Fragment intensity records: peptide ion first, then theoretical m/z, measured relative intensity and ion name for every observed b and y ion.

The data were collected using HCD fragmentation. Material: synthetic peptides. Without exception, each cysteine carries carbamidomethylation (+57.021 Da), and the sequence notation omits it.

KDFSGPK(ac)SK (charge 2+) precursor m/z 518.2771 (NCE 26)
147.11	9	y1
234.14	13	y2
244.13	13	b2
391.20	8	b3
401.71	2	b7 2+
404.25	1	y3
445.22	1	b8 2+
478.23	5	b4
501.30	7	y4
535.25	2	b5
558.32	22	y5
632.30	1	b6
645.36	28	y6
792.43	50	y7
802.41	11	b7
889.44	12	b8
907.45	100	y8

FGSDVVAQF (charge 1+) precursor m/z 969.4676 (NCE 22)
294.14	13	y2
365.18	8	y3
407.16	16	b4
464.25	28	y4
506.22	48	b5
563.32	6	y5
605.29	100	b6
676.33	86	b7
678.35	2	y6
765.38	2	y7
804.39	87	b8
822.40	2	y8

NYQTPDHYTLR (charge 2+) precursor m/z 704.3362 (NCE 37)
175.12	21	y1
278.11	18	b2
288.20	7	y2
345.19	11	y5 2+
389.25	13	y3
402.70	3	y6 2+
406.17	24	b3
451.23	14	y7 2+
501.75	6	y8 2+
507.22	3	b4
552.31	21	y4
689.37	95	y5
804.40	11	y6
901.45	100	y7
1002.50	35	y8
1130.56	22	y9

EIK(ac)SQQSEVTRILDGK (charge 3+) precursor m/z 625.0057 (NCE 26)
147.11	2	y1
204.13	12	y2
243.13	3	b2
319.16	2	y3
413.24	2	b3
451.28	2	y8 2+
515.80	2	y9 2+
559.31	9	y10 2+
623.34	15	y11 2+
687.37	16	y12 2+
730.89	100	y13 2+
815.94	39	y14 2+

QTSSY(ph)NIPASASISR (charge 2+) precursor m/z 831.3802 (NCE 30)
175.12	2	y1
230.11	4	b2
262.15	2	y2
375.24	1	y3
462.27	4	y4
533.30	2	y5
620.34	4	y6
691.37	3	y7
788.43	100	y8
874.33	2	b7
901.51	7	y9
1015.55	8	y10
1258.58	2	y11
1345.61	4	y12
1432.65	7	y13